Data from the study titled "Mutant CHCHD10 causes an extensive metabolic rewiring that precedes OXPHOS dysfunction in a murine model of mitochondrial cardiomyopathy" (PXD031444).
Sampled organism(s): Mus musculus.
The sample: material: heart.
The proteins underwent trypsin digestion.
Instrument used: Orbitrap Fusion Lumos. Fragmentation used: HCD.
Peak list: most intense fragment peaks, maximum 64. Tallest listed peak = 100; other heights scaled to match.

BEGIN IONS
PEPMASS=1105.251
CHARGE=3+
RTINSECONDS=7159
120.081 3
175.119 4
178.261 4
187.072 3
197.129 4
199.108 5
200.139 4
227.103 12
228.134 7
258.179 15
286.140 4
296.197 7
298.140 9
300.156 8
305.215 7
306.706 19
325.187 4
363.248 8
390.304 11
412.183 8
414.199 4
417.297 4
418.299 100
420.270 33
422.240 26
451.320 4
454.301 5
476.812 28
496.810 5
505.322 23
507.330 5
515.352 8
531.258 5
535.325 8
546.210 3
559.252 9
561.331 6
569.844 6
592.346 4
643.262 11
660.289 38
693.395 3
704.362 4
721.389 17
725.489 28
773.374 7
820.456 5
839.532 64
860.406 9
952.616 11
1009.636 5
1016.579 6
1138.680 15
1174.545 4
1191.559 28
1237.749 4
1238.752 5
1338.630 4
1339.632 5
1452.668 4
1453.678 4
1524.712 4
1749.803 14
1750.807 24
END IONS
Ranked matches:
1. (+304.21)-LPPLNIGEVLTLPEANFPSFSLPNC(+57.02)NR (highly likely)
Share of listed intensity explained: 70%; Source protein: Histidine-rich glycoprotein (Hrg, Q9ESB3); Taxon: Mus musculus; Order not fixed by the main ion series: P3-L4, L10-L12, P13-A15, P18-F20, P23-N26
What each peak is: 120.08 [imm. F], 175.12 [y1], 187.07 [int. GE], 199.11 [int. PE-CO], 200.14 [int. LN-CO], 227.10 [int. PE], 228.13 [int. LN], 286.14 [int. GEV], 298.14 [int. PEA], 300.16 [int. IGE], 305.22 [cleaved tag], 325.19 [int. PLN], 390.30 [a1], 412.18 [int. PEAN], 414.20 [int. NIGE], 418.30 [b1], 422.24 [int. PPLN], 515.35 [b2], 535.33 [int. PPLNI], 546.21 [y4-NH3], 559.25 [int. PEANF], 592.35 [int. PPLNIG], 643.26 [y5-NH3], 660.29 [y5], 725.49 [b4], 773.37 [y6], 839.53 [b5], 860.41 [y7], 952.62 [b6], 1009.64 [b7], 1138.68 [b8], 1191.56 [y10], 1237.75 [b9], 1238.75 [b9 M+1], 1338.63 [y11], 1339.63 [y11 M+1], 1452.67 [y12], 1453.68 [y12 M+1], 1749.80 [y15], 1750.81 [y15 M+1]